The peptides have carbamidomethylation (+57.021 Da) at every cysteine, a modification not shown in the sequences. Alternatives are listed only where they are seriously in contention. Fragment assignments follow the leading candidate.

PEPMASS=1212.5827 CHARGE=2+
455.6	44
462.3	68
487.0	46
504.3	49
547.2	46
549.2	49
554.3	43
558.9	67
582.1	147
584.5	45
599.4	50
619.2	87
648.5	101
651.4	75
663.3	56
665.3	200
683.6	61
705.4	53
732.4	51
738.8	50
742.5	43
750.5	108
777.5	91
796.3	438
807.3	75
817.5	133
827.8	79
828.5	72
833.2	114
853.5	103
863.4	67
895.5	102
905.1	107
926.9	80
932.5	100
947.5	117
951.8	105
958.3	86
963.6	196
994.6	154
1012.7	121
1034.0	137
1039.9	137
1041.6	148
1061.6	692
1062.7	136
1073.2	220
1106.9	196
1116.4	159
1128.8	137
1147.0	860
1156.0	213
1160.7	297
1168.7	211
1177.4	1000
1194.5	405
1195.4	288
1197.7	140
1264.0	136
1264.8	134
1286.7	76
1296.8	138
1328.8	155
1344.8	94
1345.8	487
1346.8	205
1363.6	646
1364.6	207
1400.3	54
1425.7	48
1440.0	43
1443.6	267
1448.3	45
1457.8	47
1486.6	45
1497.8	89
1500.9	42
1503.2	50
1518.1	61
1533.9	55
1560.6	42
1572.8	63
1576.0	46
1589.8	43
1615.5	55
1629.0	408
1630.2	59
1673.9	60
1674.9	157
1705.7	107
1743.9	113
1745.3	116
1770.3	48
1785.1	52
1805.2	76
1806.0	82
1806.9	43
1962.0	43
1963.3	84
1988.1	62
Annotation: 619.2 = y5 | 663.3 = b6-H2O | 732.4 = y6-H2O | 750.5 = y6 | 796.3 = b7 | 853.5 = b8 | 863.4 = y7 | 947.5 = y8-NH3 | 963.6 = b9-H2O | 1061.6 = y9 | 1062.7 = y9 13C | 1128.8 = b10 | 1147.0 = b20^2+ or y20-H2O^2+ | 1156.0 = y20^2+ | 1160.7 = y10 | 1296.8 = y11 | 1345.8 = b12-H2O | 1346.8 = b12-H2O 13C | 1363.6 = b12 | 1364.6 = b12 13C | 1425.7 = y12-H2O | 1443.6 = y12 | 1533.9 = a14 | 1629.0 = y14 | 1674.9 = b15 | 1743.9 = y15
Candidate: NAK(+8)ETEDGQFK(+8)VPTIMNEEDL (99%)
Modifications: a heavy SILAC label on K3 and a heavy SILAC label on K11 | Elemental formula: C90[13C]12H162N22[15N]4O39S | Calculated mass: 2423.1497 Da | Precursor error: +0.5 ppm | Explained intensity: 44% | Bond coverage: 11 of 20 | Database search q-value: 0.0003 | Source protein: Aspartyl/glutamyl-tRNA(Asn/Gln) amidotransferase subunit C (gatC, A6QIC9) | Species: Staphylococcus aureus

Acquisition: Species sampled: Staphylococcus aureus subsp. aureus str. Newman. Conditions of this sample: strain: Newman; material: cells; medium: chemically defined medium without methionine; treatment: methionine addition after methionine deprivation; dose: 10 mM methionine. The digestion used trypsin. Fragments were measured at unit resolution, so match them within 0.5 m/z.